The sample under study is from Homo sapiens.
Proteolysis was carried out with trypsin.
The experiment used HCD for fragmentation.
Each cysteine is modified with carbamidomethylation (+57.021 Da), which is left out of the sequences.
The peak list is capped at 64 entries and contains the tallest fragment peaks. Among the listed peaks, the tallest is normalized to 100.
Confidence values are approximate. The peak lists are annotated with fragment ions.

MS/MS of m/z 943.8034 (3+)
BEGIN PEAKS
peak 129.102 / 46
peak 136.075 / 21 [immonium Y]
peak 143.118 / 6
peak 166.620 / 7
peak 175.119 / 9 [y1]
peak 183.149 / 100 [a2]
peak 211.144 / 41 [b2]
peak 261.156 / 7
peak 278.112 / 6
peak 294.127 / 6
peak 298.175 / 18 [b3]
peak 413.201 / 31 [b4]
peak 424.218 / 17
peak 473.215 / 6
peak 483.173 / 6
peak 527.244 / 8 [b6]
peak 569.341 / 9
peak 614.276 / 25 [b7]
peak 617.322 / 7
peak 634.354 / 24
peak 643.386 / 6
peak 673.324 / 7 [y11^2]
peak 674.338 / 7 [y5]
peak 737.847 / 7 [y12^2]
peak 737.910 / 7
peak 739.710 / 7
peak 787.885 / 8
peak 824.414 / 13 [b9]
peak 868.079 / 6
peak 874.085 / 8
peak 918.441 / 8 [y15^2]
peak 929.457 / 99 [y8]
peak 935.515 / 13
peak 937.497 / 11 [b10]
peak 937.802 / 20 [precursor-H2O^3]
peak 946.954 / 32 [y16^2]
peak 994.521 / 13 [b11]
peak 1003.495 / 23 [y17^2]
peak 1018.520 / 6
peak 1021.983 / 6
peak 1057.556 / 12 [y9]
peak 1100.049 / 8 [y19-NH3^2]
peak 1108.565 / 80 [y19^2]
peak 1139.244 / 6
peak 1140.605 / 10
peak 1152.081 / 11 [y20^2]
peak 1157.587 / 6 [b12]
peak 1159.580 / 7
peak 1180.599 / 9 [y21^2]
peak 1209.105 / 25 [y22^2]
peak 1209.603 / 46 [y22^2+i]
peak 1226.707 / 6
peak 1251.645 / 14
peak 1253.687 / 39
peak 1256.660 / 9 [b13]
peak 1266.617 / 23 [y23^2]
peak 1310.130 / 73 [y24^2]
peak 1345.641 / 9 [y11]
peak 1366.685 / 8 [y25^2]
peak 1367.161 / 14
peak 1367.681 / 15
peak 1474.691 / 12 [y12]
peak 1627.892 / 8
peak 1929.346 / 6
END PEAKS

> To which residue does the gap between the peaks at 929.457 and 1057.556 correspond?
The two peaks differ by 128.099; this matches lysine (K), residue mass 128.095.

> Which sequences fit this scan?
PLSDGGSPILGYVVECQKPGTAQWNR
Confidence in the match: confident

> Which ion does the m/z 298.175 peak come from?
The peak at m/z 298.175 is b3: the first 3 residues (PLS), charge 1+.

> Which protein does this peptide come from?
Titin (TTN, Q8WZ42), residues 18754 to 18779.

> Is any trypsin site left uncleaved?
None.